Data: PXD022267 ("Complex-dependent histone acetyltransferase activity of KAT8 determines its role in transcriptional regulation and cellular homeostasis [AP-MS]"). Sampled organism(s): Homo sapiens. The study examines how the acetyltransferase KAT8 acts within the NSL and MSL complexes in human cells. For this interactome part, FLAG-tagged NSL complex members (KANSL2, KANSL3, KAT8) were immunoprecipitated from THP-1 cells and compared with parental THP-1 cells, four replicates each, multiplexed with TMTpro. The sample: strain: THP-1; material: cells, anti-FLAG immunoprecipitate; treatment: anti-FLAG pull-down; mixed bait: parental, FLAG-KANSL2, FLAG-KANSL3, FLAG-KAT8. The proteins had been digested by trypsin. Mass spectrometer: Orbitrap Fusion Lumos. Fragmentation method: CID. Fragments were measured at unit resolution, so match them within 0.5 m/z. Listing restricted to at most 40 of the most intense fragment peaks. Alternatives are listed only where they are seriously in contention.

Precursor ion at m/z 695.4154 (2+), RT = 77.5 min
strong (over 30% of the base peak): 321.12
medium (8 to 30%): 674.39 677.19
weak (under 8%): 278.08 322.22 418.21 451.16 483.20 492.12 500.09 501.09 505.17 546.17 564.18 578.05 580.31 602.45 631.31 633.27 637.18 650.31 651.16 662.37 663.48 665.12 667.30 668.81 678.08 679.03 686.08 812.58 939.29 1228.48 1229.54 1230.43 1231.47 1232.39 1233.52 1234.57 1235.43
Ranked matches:
  (+304.21)-GTDFTLK(+304.21)	0.45
Observed mass: 1388.816 Da
Peak assignments: 451.16 -> y1; 564.18 -> y2; 665.12 -> y3; 578.05 -> b3; 939.29 -> b6